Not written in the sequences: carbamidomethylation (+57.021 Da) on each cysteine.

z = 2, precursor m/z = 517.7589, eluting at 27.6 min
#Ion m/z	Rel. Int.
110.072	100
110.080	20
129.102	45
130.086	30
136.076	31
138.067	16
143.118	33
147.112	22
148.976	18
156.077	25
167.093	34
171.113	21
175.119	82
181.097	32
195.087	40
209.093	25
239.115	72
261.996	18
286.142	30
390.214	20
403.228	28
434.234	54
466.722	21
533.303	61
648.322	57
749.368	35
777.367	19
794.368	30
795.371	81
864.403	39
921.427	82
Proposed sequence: LGDTDVTSAR [99%]
Elemental formula: C41H71N13O18
Mass error: -0.7 ppm
Matched intensity: 40%
Cleavages seen: 7 of 9
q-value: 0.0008
Protein: Probable periplasmic serine endoprotease DegP-like (mucD, Q1LKM7)
Residues: 456-465
Species: Cupriavidus metallidurans
Observed mass: 1033.503 Da
Ions assigned: a2 = 143.118 | b2 = 171.113 | y1 = 175.119 | b3 = 286.142 | y4 = 434.234 | y5 = 533.303 | y6 = 648.322 | y7 = 749.368 | y8 = 864.403 | y9 = 921.427

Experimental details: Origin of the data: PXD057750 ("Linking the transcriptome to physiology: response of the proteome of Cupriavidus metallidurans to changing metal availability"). The biological source of the sample is Cupriavidus metallidurans CH34. Sample details: medium: Tris-buffered mineral salt medium with sodium gluconate. Cleavage enzyme: trypsin. The peptide ions were fragmented by HCD; the mass spectrometer was Orbitrap Exploris 480.